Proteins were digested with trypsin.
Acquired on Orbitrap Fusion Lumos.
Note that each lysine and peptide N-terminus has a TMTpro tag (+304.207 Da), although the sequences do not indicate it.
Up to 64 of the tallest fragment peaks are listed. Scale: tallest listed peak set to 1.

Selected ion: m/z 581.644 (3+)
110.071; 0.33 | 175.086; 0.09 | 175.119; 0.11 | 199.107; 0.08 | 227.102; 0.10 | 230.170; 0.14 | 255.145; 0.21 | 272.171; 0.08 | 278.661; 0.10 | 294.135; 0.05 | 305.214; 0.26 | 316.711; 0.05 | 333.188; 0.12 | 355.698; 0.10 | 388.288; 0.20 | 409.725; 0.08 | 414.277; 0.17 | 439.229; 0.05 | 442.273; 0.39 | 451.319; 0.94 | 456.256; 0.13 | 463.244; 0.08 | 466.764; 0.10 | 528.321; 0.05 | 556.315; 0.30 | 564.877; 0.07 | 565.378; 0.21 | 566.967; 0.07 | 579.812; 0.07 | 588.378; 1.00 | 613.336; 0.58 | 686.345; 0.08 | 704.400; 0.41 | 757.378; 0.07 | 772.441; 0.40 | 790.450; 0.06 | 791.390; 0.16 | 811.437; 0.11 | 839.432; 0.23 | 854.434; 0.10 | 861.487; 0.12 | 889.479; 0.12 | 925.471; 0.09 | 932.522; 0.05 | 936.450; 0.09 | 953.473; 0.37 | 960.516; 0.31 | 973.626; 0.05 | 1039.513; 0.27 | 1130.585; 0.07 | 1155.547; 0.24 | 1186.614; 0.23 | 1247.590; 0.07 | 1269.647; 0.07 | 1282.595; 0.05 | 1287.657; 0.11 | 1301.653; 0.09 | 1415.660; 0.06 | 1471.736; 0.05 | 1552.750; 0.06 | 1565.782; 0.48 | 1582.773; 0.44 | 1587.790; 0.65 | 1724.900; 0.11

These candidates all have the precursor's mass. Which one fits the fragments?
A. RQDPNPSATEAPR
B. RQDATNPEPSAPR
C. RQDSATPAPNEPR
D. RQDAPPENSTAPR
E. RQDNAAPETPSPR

E fits best. Per candidate, the matched b and y ions number 6 for A, 6 for B, 6 for C, 6 for D and 16 for E.

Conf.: 0.99
Annotated peaks: b3 at 704.400, b6 at 960.516, y10 at 1039.513, whole tag at 305.214, b8 at 1186.614, y2-NH3 at 255.145, y4 at 456.256, b5 at 889.479, a5 at 861.487, b9 at 1287.657, y1 at 175.119, y8 at 854.434, y9 at 925.471, y6 at 686.345, b4 2+ at 409.725, y9 2+ at 463.244, y2 at 272.171, b9-H2O at 1269.647, a6 at 932.522, y12 at 1282.595, y4-NH3 at 439.229, b11 at 1471.736